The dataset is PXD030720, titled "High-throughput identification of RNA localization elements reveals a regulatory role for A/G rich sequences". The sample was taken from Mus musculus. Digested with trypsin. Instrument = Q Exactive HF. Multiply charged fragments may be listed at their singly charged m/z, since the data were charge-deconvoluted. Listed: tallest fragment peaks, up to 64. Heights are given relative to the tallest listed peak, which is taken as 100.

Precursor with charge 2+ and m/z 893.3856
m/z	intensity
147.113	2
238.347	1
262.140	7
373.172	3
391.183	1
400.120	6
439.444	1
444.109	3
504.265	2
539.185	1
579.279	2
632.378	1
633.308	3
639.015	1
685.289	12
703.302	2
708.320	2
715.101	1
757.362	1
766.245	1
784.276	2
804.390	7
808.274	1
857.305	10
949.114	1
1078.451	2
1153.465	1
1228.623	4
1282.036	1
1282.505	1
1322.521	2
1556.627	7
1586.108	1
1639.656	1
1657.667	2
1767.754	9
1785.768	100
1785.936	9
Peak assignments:
y1+	147.113
y2+	262.140
y3-H2O+	373.172
y3+	391.183
y4+	504.265
b5+	579.279
y5+	633.308
b6+	708.320
y9+	1078.451
b10+	1153.465
b11+	1282.505
y11+	1322.521
y13+	1556.627
b14+	1639.656
y14+	1657.667
p+	1785.768
Top hit: KTSFDENDSEELEDK
Probability: 0.99
Monoisotopic mass: 1784.7588 Da
Bonds covered: 10 of 14
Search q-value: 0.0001
Protein: Eukaryotic translation initiation factor 5B (Eif5b, Q05D44)
Location: 106-120
Taxon: Mus musculus
Measured neutral mass: 1784.757 Da
Stretches of unproven order: S3-F4, N7-E10